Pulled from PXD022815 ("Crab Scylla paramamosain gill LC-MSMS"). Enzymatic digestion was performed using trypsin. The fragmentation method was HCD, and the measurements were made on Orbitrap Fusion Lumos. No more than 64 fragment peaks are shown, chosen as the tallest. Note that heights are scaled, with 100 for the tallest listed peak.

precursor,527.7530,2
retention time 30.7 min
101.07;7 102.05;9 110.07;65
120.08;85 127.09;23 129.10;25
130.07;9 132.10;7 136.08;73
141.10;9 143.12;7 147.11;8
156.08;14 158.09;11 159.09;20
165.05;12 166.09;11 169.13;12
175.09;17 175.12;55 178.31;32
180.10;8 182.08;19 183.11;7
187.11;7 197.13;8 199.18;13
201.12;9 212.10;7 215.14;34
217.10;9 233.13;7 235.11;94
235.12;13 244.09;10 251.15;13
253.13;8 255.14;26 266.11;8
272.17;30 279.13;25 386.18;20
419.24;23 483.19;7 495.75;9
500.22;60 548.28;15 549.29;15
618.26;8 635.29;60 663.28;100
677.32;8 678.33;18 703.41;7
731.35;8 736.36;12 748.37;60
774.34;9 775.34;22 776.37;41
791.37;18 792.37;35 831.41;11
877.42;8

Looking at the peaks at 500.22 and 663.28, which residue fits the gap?
Spacing 163.06 -> tyrosine (Y), residue mass 163.06.

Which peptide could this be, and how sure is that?
RNDNYLM[Oxidation]L, 99%

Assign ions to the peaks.
y1 (132.10) | imm. Y (136.08) | y2-CH4SO (215.14) | y2 (279.13) | b3 (386.18) | b4-NH3 (483.19) | precursor-CH4SO^2 (495.75) | b4 (500.22) | a5 (635.29) | b5 (663.28) | a6 (748.37) | b6 (776.37)